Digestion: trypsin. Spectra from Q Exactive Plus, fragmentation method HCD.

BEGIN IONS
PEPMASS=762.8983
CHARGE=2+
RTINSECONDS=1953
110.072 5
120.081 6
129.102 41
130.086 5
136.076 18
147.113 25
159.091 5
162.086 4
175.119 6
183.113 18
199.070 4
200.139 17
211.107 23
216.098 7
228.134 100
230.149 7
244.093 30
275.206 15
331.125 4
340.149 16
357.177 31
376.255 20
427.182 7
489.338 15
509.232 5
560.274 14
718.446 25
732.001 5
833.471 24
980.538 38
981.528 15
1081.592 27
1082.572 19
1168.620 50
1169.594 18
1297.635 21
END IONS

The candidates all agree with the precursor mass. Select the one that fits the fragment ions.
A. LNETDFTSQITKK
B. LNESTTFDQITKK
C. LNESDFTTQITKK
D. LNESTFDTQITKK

D - LNESTFDTQITKK. Matched b and y ions per candidate: 7 for A, 9 for B, 9 for C and 11 for D.

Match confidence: 0.99
Ion assignments:
ion	m/z
b2	228.134
y10	1168.620
y1-H2O	129.102
y8	980.538
b3	357.177
internal-NE	244.093
y9	1081.592
y1	147.113
y6	718.446
y7	833.471
b2-NH3	211.107
y3	376.255
a2	200.139
b3-NH3	340.149
y4	489.338
y2	275.206
b4-NH3	427.182
internal-TK	230.149
internal-NE-CO	216.098
F immonium	120.081
y1-NH3	130.086
internal-NES	331.125